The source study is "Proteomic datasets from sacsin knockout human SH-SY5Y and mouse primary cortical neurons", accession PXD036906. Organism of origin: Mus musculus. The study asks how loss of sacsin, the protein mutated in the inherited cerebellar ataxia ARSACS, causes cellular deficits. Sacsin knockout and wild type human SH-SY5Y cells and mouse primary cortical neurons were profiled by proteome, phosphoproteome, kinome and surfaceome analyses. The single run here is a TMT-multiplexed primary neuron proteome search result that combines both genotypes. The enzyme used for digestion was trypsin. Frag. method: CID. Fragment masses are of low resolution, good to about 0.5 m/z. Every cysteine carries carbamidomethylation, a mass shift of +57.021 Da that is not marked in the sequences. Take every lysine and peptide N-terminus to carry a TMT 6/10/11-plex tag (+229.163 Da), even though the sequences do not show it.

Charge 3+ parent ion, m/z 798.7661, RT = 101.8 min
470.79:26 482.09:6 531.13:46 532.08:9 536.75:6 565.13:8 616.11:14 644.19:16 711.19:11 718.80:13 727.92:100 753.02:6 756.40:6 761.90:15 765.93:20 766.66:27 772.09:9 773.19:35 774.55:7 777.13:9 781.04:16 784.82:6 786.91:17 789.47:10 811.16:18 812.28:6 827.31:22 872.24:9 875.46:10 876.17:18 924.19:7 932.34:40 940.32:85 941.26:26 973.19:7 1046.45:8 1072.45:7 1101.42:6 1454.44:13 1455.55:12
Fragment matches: 470.79 [b7++], 531.13 [y4+], 532.08 [y4+ M+1], 616.11 [b4+], 644.19 [y5+], 711.19 [b12++], 718.80 [y13-H2O++], 727.92 [y13++], 761.90 [b13++], 773.19 [y6+], 784.82 [y14++], 811.16 [b14++], 827.31 [b6+], 872.24 [y7+], 876.17 [b15++], 932.34 [b16++], 940.32 [b7+], 941.26 [b7+ M+1], 1046.45 [b18++], 1101.42 [y9+], 1454.44 [y13+], 1455.55 [y13+ M+1]
Best candidate: ITGDPNIPAGQQTVEIDLQR, 90%
Modifications: only the fixed ones; Elemental formula: C100[13C]4H173N28[15N]O35; Theoretical neutral mass: 2393.2753 Da; Protein: F-box only protein 31 (Fbxo31, Q3TQF0); Residues: 317-336; Protein's organism: Mus musculus